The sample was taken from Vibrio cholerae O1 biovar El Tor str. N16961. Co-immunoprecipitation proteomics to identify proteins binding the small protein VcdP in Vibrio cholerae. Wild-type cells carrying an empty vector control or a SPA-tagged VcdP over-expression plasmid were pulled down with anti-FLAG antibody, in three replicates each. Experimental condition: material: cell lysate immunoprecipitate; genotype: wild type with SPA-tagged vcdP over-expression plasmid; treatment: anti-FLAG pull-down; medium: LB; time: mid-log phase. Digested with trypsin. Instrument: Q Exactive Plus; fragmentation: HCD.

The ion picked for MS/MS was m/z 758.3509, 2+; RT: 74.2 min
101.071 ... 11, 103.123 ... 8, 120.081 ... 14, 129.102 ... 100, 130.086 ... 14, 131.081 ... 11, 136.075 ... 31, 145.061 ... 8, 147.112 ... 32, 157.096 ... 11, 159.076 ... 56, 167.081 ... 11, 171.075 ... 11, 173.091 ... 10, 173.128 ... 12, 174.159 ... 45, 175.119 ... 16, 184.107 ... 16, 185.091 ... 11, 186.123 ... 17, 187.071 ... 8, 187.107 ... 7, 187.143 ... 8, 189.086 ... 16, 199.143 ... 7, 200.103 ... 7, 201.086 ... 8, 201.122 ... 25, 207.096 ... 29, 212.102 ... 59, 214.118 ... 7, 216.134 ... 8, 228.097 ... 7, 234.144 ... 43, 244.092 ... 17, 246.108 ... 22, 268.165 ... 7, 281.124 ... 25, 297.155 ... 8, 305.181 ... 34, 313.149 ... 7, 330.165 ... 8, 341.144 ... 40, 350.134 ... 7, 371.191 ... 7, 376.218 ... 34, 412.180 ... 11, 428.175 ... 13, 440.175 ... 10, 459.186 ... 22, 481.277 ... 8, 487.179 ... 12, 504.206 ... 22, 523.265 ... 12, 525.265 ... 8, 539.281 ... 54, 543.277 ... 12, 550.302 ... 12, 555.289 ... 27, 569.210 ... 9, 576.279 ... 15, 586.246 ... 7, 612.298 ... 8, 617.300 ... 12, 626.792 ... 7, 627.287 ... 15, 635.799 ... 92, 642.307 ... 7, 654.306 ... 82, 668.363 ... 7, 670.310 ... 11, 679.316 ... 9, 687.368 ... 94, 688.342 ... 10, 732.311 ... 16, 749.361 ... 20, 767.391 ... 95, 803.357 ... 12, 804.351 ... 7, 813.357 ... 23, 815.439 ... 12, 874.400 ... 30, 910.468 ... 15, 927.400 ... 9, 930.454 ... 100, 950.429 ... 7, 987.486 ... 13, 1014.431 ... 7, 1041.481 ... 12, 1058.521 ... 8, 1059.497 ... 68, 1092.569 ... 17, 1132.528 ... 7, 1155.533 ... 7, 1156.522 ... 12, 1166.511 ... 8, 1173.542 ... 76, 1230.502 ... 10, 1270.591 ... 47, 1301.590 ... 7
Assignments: 129.102 [y1-H2O]; 930.454 [y8]; 767.391 [y7]; 635.799 [y11++]; 654.306 [y6]; 1173.542 [y10]; 1059.497 [y9]; 212.102 [int PN]; 159.076 [b2]; 539.281 [y5]; 1270.591 [y11]; 234.144 [y2]; 341.144 [int PNE]; 305.181 [y3]; 376.218 [y4]; 147.112 [y1]; 136.075 [imm(Y)]; 246.108 [b3]; 504.206 [int PNEY]; 244.092 [int NE]; 184.107 [int PN-CO]; 627.287 [y11-NH3++]; 130.086 [y1-NH3]; 428.175 [int SPNE]; 1041.481 [y9-H2O]; 1156.522 [y10-NH3]; 670.310 [y12-H2O++]; 131.081 [a2]; 157.096 [int SP-CO]; 167.081 [int SP-H2O]; 185.091 [int SP]; 440.175 [b5-NH3]; 679.316 [y12++]; 145.061 [int GS]; 216.134 [y2-H2O]; 350.134 [int DYA]; 626.792 [y11-H2O++]; 586.246 [b6]; 228.097 [b3-H2O]; 1155.533 [y10-H2O]
Putative peptide: TGSPNEYIDYAASK
Estimated probability: 99%
Alternatives: nothing close
Modified residues: none; Molecular formula: C66H98N16O25; Share of listed intensity explained: 61%; Cleavages seen: 12 of 13; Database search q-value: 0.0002; Source protein: 3-oxoacyl-[acyl-carrier-protein] reductase FabG (VC_A0301, Q9KMN0); Taxon: Vibrio cholerae; Observed mass: 1514.687 Da; Order not shown by the fragments: T1-G2